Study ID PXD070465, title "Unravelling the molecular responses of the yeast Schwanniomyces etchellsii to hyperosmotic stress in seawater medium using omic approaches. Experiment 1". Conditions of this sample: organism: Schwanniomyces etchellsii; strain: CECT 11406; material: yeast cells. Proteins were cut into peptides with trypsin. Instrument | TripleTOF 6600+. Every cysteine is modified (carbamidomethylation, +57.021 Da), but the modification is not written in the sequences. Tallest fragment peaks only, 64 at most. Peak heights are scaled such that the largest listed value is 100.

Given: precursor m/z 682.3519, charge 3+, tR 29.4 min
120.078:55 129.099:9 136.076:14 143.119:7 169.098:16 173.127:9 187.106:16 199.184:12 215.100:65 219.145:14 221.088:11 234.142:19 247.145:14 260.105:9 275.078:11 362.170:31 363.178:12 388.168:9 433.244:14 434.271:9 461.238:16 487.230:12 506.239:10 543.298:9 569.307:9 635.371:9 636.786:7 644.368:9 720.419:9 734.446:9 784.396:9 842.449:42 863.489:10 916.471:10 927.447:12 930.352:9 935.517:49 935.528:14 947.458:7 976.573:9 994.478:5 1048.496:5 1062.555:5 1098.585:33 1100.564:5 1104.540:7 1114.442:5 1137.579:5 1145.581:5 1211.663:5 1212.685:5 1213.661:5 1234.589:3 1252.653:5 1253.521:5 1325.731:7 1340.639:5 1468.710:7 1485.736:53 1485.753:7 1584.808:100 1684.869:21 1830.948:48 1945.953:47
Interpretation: VDFVVCNLYPFKETVSK
Probability: 99%
Other contenders: n/a
PTMs: only the fixed ones
Molecular formula: C95H145N21O27S
Mass error: -0.0 ppm
Share of listed intensity explained: 68%
Backbone bonds with an ion: 10 of 16
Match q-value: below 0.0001
Order not shown by the fragments: P10-V15, S16-K17
Matched peaks:
120.078 55 F immonium
129.099 9 ?
136.076 14 Y immonium
143.119 7 ?
169.098 16 ?
173.127 9 ?
187.106 16 a2
199.184 12 ?
215.100 65 b2
219.145 14 ?
221.088 11 ?
234.142 19 y2
247.145 14 int FV
260.105 9 int VC
275.078 11 int CN
362.170 31 b3
363.178 12 ?
388.168 9 ?
433.244 14 a4
434.271 9 ?
461.238 16 b4
487.230 12 int VCNL
506.239 10 int FVVC
543.298 9 ?
569.307 9 ?
635.371 9 ?
636.786 7 ?
644.368 9 ?
720.419 9 ?
734.446 9 ?
784.396 9 y13-NH3(2+)
842.449 42 y14(2+)
863.489 10 ?
916.471 10 ?
927.447 12 ?
930.352 9 ?
935.517 49 y8
935.528 14 ?
947.458 7 b8
976.573 9 ?
994.478 5 ?
1048.496 5 ?
1062.555 5 ?
1098.585 33 y9
1100.564 5 ?
1104.540 7 ?
1114.442 5 ?
1137.579 5 ?
1145.581 5 ?
1211.663 5 y10
1212.685 5 ?
1213.661 5 ?
1234.589 3 ?
1252.653 5 ?
1253.521 5 ?
1325.731 7 y11
1340.639 5 ?
1468.710 7 y12-NH3
1485.736 53 y12
1485.753 7 ?
1584.808 100 y13
1684.869 21 ?
1830.948 48 y15
1945.953 47 y16